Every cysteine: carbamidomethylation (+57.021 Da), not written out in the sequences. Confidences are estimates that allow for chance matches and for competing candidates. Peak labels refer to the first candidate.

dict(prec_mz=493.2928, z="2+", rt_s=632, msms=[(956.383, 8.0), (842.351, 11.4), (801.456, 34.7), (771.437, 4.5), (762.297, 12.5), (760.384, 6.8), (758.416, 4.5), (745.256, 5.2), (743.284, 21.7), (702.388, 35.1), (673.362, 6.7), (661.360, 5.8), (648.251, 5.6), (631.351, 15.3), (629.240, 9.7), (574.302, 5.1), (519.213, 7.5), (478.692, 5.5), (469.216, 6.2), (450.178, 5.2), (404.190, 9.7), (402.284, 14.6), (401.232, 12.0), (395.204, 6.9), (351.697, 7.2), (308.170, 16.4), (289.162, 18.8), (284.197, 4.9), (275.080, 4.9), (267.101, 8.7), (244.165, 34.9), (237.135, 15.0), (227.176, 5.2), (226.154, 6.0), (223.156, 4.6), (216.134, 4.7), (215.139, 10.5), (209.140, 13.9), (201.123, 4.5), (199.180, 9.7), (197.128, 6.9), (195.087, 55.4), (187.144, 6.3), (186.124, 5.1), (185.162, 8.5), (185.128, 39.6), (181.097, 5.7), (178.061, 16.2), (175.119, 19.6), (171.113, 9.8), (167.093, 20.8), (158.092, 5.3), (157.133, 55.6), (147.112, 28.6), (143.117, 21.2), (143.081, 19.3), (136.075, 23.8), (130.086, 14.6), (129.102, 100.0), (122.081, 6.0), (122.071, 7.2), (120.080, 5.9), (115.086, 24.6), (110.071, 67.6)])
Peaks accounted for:
129.10	y1-18
130.09	y1-17
147.11	y1
157.13	a2
185.13	b2
284.20	b3
351.70	y6(2+)
401.23	y7(2+)
402.28	y3
631.35	y5
702.39	y6
801.46	y7
Proposed sequence: AIVANDVRK
Confidence: very strong
Elemental formula: C42H76N14O13; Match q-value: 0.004; Measured neutral mass: 984.571 Da; Cleavage: one end was not made by the enzyme; Order not fixed by the main ion series: A1-I2, N5-D6, V7-R8

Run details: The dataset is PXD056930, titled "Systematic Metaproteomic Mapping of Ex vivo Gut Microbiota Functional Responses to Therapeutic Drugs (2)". Digestion: trypsin. The instrument in this experiment was Orbitrap Exploris 480; ions were fragmented by HCD.